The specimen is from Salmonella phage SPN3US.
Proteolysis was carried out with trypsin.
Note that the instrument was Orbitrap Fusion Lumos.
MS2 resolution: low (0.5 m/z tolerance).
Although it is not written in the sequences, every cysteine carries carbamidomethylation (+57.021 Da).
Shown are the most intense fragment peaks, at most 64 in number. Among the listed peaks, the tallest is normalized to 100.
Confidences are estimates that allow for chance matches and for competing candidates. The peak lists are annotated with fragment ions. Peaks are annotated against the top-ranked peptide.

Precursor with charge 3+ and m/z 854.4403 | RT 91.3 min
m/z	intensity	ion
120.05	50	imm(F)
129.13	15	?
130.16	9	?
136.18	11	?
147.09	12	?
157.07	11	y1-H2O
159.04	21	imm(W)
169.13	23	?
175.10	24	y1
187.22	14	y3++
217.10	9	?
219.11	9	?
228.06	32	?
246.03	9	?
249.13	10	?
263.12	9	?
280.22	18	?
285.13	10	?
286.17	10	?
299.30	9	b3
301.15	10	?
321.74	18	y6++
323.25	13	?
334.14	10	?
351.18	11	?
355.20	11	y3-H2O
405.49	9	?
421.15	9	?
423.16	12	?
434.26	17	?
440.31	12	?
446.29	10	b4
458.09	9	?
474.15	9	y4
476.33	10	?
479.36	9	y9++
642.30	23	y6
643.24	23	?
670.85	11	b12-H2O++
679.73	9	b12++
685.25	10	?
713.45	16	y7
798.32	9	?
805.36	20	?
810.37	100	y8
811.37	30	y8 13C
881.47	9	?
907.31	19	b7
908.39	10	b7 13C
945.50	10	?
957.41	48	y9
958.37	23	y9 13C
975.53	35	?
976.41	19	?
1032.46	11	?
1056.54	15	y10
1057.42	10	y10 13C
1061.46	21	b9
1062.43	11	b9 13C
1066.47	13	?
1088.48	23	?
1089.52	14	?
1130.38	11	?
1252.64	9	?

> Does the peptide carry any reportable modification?
No.

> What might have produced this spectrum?
KAVFDCWPGPVTFVFPAPATTPR
Est. probability: 99%